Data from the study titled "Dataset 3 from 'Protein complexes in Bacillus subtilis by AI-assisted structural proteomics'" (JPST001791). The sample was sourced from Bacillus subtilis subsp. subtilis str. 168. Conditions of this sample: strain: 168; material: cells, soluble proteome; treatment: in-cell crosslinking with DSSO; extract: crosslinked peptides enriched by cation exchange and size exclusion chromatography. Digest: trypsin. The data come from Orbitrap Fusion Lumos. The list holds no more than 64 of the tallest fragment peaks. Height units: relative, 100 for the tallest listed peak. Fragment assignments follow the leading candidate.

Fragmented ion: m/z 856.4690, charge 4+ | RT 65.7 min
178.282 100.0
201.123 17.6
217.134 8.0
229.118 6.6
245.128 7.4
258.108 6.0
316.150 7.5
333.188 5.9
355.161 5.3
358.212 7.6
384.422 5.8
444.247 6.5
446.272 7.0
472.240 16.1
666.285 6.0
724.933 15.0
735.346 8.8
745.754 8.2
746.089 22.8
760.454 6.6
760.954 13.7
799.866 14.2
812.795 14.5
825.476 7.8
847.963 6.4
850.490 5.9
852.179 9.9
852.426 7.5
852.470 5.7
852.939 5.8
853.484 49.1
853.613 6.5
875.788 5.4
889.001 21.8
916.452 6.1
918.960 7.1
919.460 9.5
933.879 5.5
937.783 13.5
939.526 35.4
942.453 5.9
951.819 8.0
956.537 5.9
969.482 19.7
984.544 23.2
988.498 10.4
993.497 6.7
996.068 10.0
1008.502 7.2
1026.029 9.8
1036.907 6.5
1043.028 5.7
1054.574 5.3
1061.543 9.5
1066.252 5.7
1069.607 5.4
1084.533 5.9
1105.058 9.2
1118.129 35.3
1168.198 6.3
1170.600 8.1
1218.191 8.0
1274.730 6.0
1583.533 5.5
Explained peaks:
201.123 a2
229.118 b2
258.108 AGE internal
316.150 b3
355.161 b4-H2O
358.212 LPF internal
444.247 a5
472.240 b5
724.933 y13++
745.754 y21+++
760.454 y14++
853.484 y16++
889.001 y17++
939.526 y18++
984.544 y28+++
988.498 b10
996.068 y19++
1069.607 y20++
1118.129 y21++
1170.600 b12-H2O
1218.191 y23++
1274.730 y24++
Candidate peptides:
  DLSGVSSTQISLPFITAGEAGPLHLELTLTRAK, probability 0.90
Modified residues: none
Theoretical neutral mass: 3421.8457 Da
Cleavages seen: 13 of 32
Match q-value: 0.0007
From protein: Chaperone protein DnaK (dnaK, P17820)
Protein's organism: Bacillus subtilis
Precursor neutral mass: 3421.847 Da
Order not fixed by the main ion series: D1-L2, G4-V5, S6-Q9, S11-L12, G18-E19, G21-K33